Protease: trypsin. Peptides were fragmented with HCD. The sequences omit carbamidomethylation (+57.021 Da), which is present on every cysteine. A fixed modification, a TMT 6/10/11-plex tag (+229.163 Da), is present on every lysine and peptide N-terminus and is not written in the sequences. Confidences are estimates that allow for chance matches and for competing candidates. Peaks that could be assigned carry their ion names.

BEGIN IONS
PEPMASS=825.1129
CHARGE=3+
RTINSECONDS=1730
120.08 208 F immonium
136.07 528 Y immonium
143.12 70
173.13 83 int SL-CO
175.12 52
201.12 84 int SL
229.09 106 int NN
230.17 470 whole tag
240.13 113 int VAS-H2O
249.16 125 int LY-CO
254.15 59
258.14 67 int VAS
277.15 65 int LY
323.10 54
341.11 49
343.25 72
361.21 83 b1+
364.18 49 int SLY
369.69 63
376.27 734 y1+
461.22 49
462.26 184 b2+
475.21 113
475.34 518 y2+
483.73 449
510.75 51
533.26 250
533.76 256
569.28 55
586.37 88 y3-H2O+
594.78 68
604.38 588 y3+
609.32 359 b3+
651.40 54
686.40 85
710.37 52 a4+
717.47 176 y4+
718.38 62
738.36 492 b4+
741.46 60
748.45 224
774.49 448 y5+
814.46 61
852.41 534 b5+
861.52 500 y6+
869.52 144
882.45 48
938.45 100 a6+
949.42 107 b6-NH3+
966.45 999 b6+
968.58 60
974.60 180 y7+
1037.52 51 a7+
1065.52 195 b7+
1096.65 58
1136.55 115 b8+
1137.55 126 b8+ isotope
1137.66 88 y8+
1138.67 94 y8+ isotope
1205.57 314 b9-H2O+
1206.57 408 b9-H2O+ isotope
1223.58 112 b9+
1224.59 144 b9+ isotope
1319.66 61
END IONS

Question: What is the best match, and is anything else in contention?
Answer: MTFENNVASLYLSGIEVK, very high

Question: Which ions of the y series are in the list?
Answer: y1, y2, y3, y4, y5, y6, y7 and y8.

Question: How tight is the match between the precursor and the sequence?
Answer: By calculation the m/z is 825.1186, which means an error of -6.9 ppm.